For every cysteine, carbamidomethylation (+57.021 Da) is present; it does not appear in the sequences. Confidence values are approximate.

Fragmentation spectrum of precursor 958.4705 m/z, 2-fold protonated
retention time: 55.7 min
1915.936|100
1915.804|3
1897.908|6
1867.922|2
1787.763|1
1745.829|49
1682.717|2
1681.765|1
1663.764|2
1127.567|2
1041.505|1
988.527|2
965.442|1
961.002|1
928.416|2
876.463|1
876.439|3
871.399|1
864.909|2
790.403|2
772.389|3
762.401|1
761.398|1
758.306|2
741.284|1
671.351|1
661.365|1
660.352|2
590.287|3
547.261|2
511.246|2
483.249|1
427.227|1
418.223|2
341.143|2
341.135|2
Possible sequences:
  GLPNESCGLLGGTIEGDVK - 0.90
Modifications: only the fixed ones
Intensity explained: 81%
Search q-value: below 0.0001
Neutral mass: 1914.926 Da
Order taken from the database: G1-L2, P3-E5, S6-C7, G8-L9, G16-K19
Peak labels:
1915.936|100 "p"
1915.804|3 "?"
1897.908|6 "?"
1867.922|2 "?"
1787.763|1 "?"
1745.829|49 "y17"
1682.717|2 "?"
1681.765|1 "?"
1663.764|2 "?"
1127.567|2 "?"
1041.505|1 "b10"
988.527|2 "y10"
965.442|1 "?"
961.002|1 "?"
928.416|2 "b9"
876.463|1 "?"
876.439|3 "?"
871.399|1 "?"
864.909|2 "y17-17^2+"
790.403|2 "?"
772.389|3 "?"
762.401|1 "?"
761.398|1 "y7"
758.306|2 "b7"
741.284|1 "b7-17"
671.351|1 "?"
661.365|1 "?"
660.352|2 "y6"
590.287|3 "?"
547.261|2 "y5"
511.246|2 "b5"
483.249|1 "a5"
427.227|1 "?"
418.223|2 "y4"
341.143|2 "int PNE"
341.135|2 "?"

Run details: Proteins were cut into peptides with trypsin.